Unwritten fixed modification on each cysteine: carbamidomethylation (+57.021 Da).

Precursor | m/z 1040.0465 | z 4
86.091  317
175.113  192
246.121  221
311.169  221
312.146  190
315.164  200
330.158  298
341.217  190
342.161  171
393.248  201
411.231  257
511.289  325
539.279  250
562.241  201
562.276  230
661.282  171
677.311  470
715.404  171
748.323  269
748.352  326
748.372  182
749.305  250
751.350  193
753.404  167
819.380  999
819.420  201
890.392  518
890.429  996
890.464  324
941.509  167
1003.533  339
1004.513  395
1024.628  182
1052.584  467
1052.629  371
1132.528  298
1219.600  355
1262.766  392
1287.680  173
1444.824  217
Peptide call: LQSLNLTGNCLDSFPAELFRPGALPLLSELAAADNCLR, uncertain, 60% or none of these, uncertain, 40%
Observed mass: 4156.157 Da
Assigned peaks:
m/z 311.17: b3-H2O
m/z 341.22: internal LNL
m/z 539.28: b5-NH3
m/z 562.28: y4
m/z 677.31: y5
m/z 748.35: y6
m/z 753.40: b7-NH3
m/z 819.38: y7
m/z 890.43: y8
m/z 941.51: b9
m/z 1132.53: y10

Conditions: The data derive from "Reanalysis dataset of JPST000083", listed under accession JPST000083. Source species: Homo sapiens. Conditions of this sample: strain: 414C2 induced pluripotent stem cell line; material: cells. The protease used was trypsin. For these measurements the instrument was TripleTOF 5600.